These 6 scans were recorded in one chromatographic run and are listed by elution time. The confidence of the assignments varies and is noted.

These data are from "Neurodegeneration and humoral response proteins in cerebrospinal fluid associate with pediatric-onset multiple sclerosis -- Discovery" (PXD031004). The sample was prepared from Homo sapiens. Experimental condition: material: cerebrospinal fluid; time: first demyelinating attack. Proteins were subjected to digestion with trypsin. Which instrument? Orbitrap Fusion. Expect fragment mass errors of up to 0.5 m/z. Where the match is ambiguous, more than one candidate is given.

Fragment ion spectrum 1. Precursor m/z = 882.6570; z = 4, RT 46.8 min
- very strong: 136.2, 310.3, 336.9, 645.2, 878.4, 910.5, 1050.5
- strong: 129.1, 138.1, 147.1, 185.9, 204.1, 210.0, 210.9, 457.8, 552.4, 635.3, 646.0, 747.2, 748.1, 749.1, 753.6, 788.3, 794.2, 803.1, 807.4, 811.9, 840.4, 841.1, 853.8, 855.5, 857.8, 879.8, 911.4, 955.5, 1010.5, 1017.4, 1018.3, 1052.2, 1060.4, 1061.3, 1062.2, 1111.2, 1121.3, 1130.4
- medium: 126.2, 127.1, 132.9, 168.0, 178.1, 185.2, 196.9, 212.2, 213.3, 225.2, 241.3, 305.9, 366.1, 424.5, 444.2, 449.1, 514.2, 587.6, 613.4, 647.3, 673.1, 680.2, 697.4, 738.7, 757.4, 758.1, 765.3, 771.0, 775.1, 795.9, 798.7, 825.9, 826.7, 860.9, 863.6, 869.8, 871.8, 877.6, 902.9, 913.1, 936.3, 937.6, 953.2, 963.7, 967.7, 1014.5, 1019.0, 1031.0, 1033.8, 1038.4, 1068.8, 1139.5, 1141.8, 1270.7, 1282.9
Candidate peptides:
1) FRRPDIQYPDATDEDITSHMESEELNGAYK	99%
Modifications: none | Calculated mass: 3526.5947 Da | Intensity explained: 31% | Protein: Osteopontin (SPP1, P10451) | Position in protein: 174-203 | Neutral mass: 3526.599 Da
Labelled peaks: 147.1 y1 +K, 310.3 y2 +Y, 552.4 y5 +NGA, 1010.5 y9, 1139.5 y10 +E, 798.7 y14^2+, 336.9 b5^2+, 587.6 b9^2+, 788.3 b13^2+, 910.5 b15^2+ +ED, 1017.4 b17^2+ +IT, 1061.3 b18^2+ +S, 753.6 b19^3+ +H, 840.4 b21^3+ +ME, 955.5 b24^3+ +SEE, 1031.0 b26^3+ +LN, 129.1 y1-H2O, 645.2 b16^3+ or b10^2+, 1270.7 y11 or b10-H2O, 878.4 parent-H2O^4+, 136.2 immonium Y

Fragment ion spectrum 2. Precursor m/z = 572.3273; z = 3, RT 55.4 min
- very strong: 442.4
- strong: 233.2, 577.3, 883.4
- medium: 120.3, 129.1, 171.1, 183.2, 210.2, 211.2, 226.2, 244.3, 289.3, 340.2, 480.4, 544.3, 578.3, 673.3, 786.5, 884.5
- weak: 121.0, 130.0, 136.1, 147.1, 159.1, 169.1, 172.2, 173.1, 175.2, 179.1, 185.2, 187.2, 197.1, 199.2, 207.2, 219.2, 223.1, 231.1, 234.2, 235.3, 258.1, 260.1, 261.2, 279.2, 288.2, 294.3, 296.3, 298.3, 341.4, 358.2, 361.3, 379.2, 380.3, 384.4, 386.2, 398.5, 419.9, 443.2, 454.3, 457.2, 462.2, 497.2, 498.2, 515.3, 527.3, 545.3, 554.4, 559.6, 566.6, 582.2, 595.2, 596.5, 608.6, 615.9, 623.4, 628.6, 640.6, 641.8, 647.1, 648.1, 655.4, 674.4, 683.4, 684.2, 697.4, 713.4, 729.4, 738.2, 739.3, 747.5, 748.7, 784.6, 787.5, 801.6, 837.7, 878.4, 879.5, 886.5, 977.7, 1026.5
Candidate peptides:
1) LGAPASKLVMGIPTFGR	99%
Modifications: none | Calculated mass: 1713.9600 Da | Intensity explained: 21% | Protein: Chitinase-3-like protein 1 (CHI3L1, P36222) | Position in protein: 247-263 | Neutral mass: 1713.960 Da
Labelled peaks: 175.2 y1 +R, 379.2 y3 +FG, 480.4 y4 +T, 577.3 y5 +P, 289.3 y5^2+, 747.5 y7 +GI, 878.4 y8 +M, 977.7 y9 +V, 171.1 b2 +LG, 673.3 y6-NH3, 120.3 immonium F, 578.3 y5 13C, 674.4 y6-NH3 13C, 879.5 y8 13C

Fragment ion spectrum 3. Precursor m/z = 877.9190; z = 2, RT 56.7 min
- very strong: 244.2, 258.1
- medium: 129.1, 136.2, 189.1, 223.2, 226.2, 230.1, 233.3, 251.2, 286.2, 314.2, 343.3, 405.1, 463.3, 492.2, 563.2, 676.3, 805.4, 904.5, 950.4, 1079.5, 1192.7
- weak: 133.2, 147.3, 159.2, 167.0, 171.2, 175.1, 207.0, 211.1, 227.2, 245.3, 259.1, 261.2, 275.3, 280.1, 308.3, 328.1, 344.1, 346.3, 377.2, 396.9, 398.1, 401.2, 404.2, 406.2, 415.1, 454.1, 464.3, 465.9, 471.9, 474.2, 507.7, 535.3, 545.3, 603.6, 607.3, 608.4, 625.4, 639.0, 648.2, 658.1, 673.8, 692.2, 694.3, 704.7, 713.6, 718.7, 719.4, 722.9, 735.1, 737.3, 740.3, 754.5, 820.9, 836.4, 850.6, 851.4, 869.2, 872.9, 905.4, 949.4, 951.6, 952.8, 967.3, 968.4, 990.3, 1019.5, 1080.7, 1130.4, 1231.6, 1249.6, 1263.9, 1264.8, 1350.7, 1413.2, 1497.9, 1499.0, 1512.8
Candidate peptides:
1) GERELPNSHSMIC[+57.0215]PK	75%
Neutral mass: 1753.823 Da
Labelled peaks: 147.3 y1 +K, 244.2 y2 +P, 404.2 y3 +C[+57.0215], 648.2 y5 +MI, 343.3 b3 +GER, 676.3 b12^2+, 129.1 y1-H2O, 226.2 y2-H2O, 454.1 b4-H2O, 159.2 a2, 1079.5 a10

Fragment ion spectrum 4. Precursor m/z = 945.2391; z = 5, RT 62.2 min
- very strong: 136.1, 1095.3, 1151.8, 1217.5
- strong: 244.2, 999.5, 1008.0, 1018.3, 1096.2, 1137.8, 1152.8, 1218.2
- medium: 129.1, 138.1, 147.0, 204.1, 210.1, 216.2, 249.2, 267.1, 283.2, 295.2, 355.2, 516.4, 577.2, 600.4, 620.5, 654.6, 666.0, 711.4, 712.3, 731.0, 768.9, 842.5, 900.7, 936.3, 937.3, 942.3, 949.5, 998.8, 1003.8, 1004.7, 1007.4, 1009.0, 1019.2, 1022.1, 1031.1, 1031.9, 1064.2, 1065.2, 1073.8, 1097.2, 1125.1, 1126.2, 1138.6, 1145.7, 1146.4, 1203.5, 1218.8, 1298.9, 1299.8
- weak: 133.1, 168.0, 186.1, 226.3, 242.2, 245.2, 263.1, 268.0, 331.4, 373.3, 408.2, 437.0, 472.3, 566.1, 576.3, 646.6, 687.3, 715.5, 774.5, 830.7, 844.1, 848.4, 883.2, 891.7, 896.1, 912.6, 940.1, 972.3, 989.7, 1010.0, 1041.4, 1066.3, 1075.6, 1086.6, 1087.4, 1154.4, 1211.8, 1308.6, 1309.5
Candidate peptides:
1) TNTFRPTMPEEVTRPNYPGIMYLQSDFDLGC[+57.0215]TC[+57.0215]DDKVEPK	98%
Modifications: carbamidomethylation on C31 and carbamidomethylation on C33 | Calculated mass: 4721.1546 Da | Intensity explained: 39% | Protein: Autotaxin (ENPP2, Q13822) | Position in protein: 537-576 | Neutral mass: 4721.159 Da
Labelled peaks: 147.0 y1 +K, 244.2 y2 +P, 373.3 y3 +E, 472.3 y4 +V, 600.4 y5 +K, 715.5 y6 +D, 1308.6 y11, 842.5 y14^2+ +FDL, 1145.7 y19^2+, 216.2 b2 +TN, 620.5 b5 +TFR, 949.5 b8 +PTM, 1018.3 b17^2+, 1095.3 b19^2+ +PG, 1151.8 b20^2+ +I, 1217.5 b21^2+ +M, 1298.9 b22^2+ +Y, 129.1 y1-H2O, 355.2 y3-H2O, 136.1 immonium Y, 1309.5 y11 13C

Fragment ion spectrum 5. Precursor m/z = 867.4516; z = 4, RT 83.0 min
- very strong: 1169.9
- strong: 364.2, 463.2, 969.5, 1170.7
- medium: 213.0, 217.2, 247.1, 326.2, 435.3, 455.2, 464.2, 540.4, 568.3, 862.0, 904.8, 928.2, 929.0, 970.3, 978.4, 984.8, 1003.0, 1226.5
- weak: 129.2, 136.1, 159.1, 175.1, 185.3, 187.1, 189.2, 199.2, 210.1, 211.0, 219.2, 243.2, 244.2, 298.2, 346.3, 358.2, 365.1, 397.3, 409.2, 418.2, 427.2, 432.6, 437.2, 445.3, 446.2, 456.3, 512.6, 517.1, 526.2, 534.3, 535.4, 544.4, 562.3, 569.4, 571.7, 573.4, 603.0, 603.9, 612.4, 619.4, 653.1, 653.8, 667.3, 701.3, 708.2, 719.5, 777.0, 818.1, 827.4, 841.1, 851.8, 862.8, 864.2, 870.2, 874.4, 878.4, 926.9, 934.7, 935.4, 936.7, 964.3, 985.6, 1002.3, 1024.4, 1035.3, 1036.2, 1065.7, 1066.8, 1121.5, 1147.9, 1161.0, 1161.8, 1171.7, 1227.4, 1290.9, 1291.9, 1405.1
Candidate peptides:
1) SEFVVPDLELPSWLTTGNYRIESVLSSSGKR	90%
Modifications: none | Calculated mass: 3465.7780 Da | Intensity explained: 37% | Protein: Ganglioside GM2 activator (GM2A, P17900) | Position in protein: 150-180 | Neutral mass: 3465.777 Da
Labelled peaks: 175.1 y1 +R, 534.3 y5, 928.2 y17^2+, 1169.9 y21^2+, 969.5 y26^3+, 217.2 b2 +SE, 364.2 b3 +F, 463.2 b4 +V, 562.3 b5 +V, 189.2 a2, 435.3 a4 or b8-H2O^2+, 984.8 y18^2+ or b18-H2O^2+, 1226.5 y22^2+ or b11, 136.1 immonium Y, 159.1 immonium W, 365.1 b3 13C, 464.2 b4 13C

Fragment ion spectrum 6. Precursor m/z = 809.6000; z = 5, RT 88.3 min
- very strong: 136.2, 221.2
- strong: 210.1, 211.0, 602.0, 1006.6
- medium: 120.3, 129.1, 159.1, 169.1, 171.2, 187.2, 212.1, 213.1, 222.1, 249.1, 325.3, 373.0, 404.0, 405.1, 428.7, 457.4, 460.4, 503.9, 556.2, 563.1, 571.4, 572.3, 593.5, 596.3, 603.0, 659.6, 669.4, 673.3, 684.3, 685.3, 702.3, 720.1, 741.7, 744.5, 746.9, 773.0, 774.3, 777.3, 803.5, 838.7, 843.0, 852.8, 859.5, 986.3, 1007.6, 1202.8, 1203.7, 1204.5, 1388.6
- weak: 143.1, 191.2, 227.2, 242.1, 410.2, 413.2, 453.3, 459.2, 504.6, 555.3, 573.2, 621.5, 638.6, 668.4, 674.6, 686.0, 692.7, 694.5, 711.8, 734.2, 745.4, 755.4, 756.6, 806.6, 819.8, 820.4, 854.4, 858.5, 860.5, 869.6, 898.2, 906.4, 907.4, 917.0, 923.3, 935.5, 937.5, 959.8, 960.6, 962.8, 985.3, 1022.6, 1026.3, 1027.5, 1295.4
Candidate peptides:
1) TFPNLYTLATGLYPESHGIVGNSMYDPVFDATFHLR	90%
Modifications: none | Calculated mass: 4042.9564 Da | Intensity explained: 34% | Protein: Autotaxin (ENPP2, Q13822) | Position in protein: 210-245 | Neutral mass: 4042.964 Da
Labelled peaks: 673.3 y5, 744.5 y6 +A, 859.5 y7 +D, 1006.6 y8 +F, 1202.8 y10 +PV, 602.0 y10^2+, 659.6 y11^2+ +D, 935.5 y16^2+, 1295.4 y23^2+, 249.1 b2 +TF, 460.4 b4 +PN, 1026.3 y28-H2O^3+, 820.4 b7-NH3, 221.2 a2, 555.3 b5-H2O or y4-NH3, 120.3 immonium F, 136.2 immonium Y, 745.4 y6 13C, 860.5 y7 13C, 1007.6 y8 13C